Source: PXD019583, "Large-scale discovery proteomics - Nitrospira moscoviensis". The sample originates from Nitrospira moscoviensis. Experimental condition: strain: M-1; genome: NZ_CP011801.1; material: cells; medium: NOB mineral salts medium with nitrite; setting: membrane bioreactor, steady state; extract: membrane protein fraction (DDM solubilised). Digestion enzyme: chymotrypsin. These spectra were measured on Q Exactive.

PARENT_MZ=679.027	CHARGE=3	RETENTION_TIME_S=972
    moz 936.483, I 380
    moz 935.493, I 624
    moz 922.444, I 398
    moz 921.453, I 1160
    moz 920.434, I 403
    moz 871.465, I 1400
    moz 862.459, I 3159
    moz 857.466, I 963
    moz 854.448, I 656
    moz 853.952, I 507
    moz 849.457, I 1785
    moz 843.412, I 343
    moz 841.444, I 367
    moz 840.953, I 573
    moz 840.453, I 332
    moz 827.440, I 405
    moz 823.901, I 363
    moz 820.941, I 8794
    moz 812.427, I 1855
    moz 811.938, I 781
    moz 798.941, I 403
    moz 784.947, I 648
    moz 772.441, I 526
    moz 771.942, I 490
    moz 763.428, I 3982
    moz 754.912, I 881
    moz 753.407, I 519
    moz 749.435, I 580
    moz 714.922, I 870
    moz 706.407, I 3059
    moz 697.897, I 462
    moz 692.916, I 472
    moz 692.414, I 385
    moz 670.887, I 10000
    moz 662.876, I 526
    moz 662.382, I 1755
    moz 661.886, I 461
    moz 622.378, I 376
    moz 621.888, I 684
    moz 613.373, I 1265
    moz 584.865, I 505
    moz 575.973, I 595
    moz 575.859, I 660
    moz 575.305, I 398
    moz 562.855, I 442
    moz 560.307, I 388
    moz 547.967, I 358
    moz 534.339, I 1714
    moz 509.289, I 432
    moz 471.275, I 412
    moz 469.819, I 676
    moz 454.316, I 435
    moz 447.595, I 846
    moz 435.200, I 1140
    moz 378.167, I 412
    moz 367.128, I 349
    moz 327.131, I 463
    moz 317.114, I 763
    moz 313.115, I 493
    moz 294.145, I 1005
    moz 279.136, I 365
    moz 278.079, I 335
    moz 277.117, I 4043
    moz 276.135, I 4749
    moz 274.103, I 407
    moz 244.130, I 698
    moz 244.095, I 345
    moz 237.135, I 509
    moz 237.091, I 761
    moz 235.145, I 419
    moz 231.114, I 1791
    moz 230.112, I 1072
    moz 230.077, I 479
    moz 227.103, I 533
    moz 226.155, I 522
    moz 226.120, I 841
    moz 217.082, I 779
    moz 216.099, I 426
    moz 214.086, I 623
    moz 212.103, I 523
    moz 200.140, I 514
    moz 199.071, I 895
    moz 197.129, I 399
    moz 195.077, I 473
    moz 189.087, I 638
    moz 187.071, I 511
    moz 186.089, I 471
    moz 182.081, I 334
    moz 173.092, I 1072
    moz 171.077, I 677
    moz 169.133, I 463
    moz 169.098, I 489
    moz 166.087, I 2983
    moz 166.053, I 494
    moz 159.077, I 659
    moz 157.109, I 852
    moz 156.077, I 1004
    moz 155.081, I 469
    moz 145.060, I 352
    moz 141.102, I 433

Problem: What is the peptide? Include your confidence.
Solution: RVVVKRSLETGDANDTQF (confidence 0.99)

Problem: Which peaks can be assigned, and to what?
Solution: 159.077: internal-TG; 166.087: y1; 186.089: internal-AN; 187.071: internal-DA; 189.087: internal-DT-CO; 199.071: internal-DT-H2O; 212.103: internal-TQ-H2O; 217.082: internal-DT; 230.077: internal-ND; 230.112: internal-TQ; 244.095: internal-GDA; 274.103: internal-TGD; 276.135: y2-H2O; 277.117: y2-NH3; 294.145: y2; 378.167: y3-NH3; 454.316: b4; 469.819: b8++; 534.339: b9++; 575.859: b10-H2O++; 584.865: b10++; 613.373: b11++; 661.886: b12-H2O++; 670.887: b12++; 697.897: b13-NH3++; 706.407: b13++; 754.912: b14-NH3++; 763.428: b14++; 811.938: b15-H2O++; 812.427: b15-NH3++; 820.941: b15++; 862.459: b16-H2O++; 871.465: b16++; 935.493: b17++

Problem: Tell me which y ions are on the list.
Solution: y1 and y2.

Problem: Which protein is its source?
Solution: Putative Nitrite oxidoreductase, membrane subunit (NITMOv2_3624, A0A0K2GGE5), residues 265 to 282.

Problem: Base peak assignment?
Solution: Assignment for m/z 670.887: b12++, i.e. the first 12 residues (RVVVKRSLETGD), charge 2+.

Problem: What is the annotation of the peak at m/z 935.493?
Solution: m/z: 935.493 | Ion: b17++ | Description: the first 17 residues (RVVVKRSLETGDANDTQ), charge 2+